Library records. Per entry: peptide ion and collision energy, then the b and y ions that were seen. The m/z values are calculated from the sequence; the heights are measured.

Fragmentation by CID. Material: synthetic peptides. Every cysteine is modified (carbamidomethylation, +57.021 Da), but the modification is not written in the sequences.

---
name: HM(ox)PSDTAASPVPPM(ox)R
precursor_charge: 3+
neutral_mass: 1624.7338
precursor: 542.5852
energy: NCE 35
Mz: [1110.488,914.367,870.450,827.335,799.413,756.298,744.845,726.318,712.381,685.261,622.801,615.328,604.274,584.213,579.285,555.748,516.260,506.214,471.247,469.186,457.687,435.729,419.207,414.171,400.210,382.154,378.653,356.694,343.134,322.154,292.610,285.102,258.634,175.119]
int: [0.06,0.40,0.01,0.22,0.11,0.12,0.01,0.02,0.79,0.02,0.01,0.09,0.01,0.01,0.01,0.30,0.67,0.13,0.01,0.01,1.00,0.12,0.02,0.39,0.36,0.01,0.05,0.80,0.01,0.01,0.01,0.03,0.25,0.01]
label: ["b_11","b_9","y_8","b_8","y_7","b_7","y_14++","b_14++","y_6","b_6","y_12++","y_5","b_12++","b_5","y_11++","b_11++","y_4","b_10++","y_9++","b_4","b_9++","y_8++","y_3","b_8++","y_7++","b_3","b_7++","y_6++","b_6++","y_2","b_5++","b_2","y_4++","y_1"]

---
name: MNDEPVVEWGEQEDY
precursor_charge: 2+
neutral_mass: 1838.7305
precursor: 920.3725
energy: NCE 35
Mz: [1658.664,1543.637,1479.627,1414.594,1350.585,1286.536,1253.532,1157.493,1154.464,1100.472,1055.395,926.353,785.350,740.273,686.281,683.252,587.213,554.209,490.160,426.151,361.118,297.108]
int: [0.02,0.05,0.01,0.03,0.36,0.07,0.01,0.03,0.30,0.44,1.00,0.07,0.82,0.47,0.24,0.02,0.01,0.06,0.20,0.02,0.06,0.01]
label: ["b_14","b_13","y_12","b_12","y_11","b_11","y_10","b_10","y_9","b_9","y_8","y_7","b_7","y_6","b_6","y_5","b_5","y_4","b_4","y_3","b_3","y_2"]

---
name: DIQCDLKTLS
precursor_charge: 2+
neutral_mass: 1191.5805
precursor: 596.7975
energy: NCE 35
Mz: [1087.545,1077.561,974.461,964.477,873.413,836.418,745.319,676.388,632.234,561.361,544.276,539.284,517.208,487.734,482.742,448.277,437.210,418.713,357.177,338.697,320.182,281.184,229.118,219.134]
int: [0.10,0.01,0.69,0.08,0.22,0.19,0.30,0.08,0.06,0.13,1.00,0.10,0.15,0.49,0.51,0.19,0.04,0.01,0.10,0.01,0.06,0.01,0.07,0.06]
label: ["b_9","y_9","b_8","y_8","b_7","y_7","b_6","y_6","b_5","y_5","b_9++","y_9++","b_4","b_8++","y_8++","y_4","b_7++","y_7++","b_3","y_6++","y_3","y_5++","b_2","y_2"]